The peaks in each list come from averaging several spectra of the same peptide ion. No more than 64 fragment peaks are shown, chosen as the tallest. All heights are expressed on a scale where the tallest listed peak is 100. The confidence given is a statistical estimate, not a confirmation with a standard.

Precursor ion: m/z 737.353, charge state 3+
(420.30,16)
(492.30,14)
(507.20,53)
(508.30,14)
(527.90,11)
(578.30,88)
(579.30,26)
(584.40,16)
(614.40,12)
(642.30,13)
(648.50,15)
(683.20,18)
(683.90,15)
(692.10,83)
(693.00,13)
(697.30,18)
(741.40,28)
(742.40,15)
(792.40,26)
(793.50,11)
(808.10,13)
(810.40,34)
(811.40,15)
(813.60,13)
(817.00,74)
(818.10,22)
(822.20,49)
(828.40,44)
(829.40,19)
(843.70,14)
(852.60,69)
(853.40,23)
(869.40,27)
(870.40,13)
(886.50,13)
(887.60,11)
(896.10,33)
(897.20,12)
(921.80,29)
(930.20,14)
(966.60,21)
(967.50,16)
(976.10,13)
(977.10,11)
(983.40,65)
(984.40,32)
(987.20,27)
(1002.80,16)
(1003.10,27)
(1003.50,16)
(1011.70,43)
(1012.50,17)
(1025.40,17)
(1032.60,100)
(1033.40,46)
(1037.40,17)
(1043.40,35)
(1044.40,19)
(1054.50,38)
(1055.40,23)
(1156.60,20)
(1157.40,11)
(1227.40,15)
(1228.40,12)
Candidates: {"TSYSEFLSQLANQYASC(+57.02)LK": 0.99}
Elemental formula: C97H148N24O33S
Calculated monoisotopic mass: 2209.0361 Da
Share of listed intensity explained: 72%
Cleavages seen: 16 of 18
Protein: High-affinity zinc uptake system protein ZnuA (znuA, P39172)
Protein positions: 290-308
Residues whose order the peaks leave open: T1-S2, F6-L7
Peaks accounted for:
(420.30,16) <y3>
(492.30,14) <y8(2+)>
(507.20,53) <y4>
(508.30,14) <y4 isotope>
(527.90,11) <y9(2+)>
(578.30,88) <y5>
(579.30,26) <y5 isotope>
(584.40,16) <y10(2+)>
(614.40,12) <b11(2+)>
(642.30,13) <unknown>
(648.50,15) <y11(2+)>
(683.20,18) <unknown>
(683.90,15) <unknown>
(692.10,83) <y12(2+)>
(693.00,13) <unknown>
(697.30,18) <b6-H2O>
(741.40,28) <y6>
(742.40,15) <y6 isotope>
(792.40,26) <unknown>
(793.50,11) <unknown>
(808.10,13) <unknown>
(810.40,34) <b7-H2O>
(811.40,15) <b7-H2O isotope>
(813.60,13) <unknown>
(817.00,74) <b14(2+)>
(818.10,22) <unknown>
(822.20,49) <y14(2+)>
(828.40,44) <b7>
(829.40,19) <b7 isotope>
(843.70,14) <unknown>
(852.60,69) <b15(2+)>
(853.40,23) <unknown>
(869.40,27) <y7>
(870.40,13) <y7 isotope>
(886.50,13) <y15(2+)>
(887.60,11) <unknown>
(896.10,33) <b16(2+)>
(897.20,12) <unknown>
(921.80,29) <unknown>
(930.20,14) <y16(2+)>
(966.60,21) <unknown>
(967.50,16) <unknown>
(976.10,13) <b17(2+)>
(977.10,11) <unknown>
(983.40,65) <y8>
(984.40,32) <y8 isotope>
(987.20,27) <unknown>
(1002.80,16) <unknown>
(1003.10,27) <unknown>
(1003.50,16) <unknown>
(1011.70,43) <y17(2+)>
(1012.50,17) <unknown>
(1025.40,17) <b9-H2O>
(1032.60,100) <b18(2+)>
(1033.40,46) <unknown>
(1037.40,17) <unknown>
(1043.40,35) <b9>
(1044.40,19) <b9 isotope>
(1054.50,38) <y9>
(1055.40,23) <y9 isotope>
(1156.60,20) <b10>
(1157.40,11) <b10 isotope>
(1227.40,15) <unknown>
(1228.40,12) <unknown>

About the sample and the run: Species: Escherichia coli. The spectra were recorded with CID fragmentation. Fragment m/z values are accurate only to about 0.5.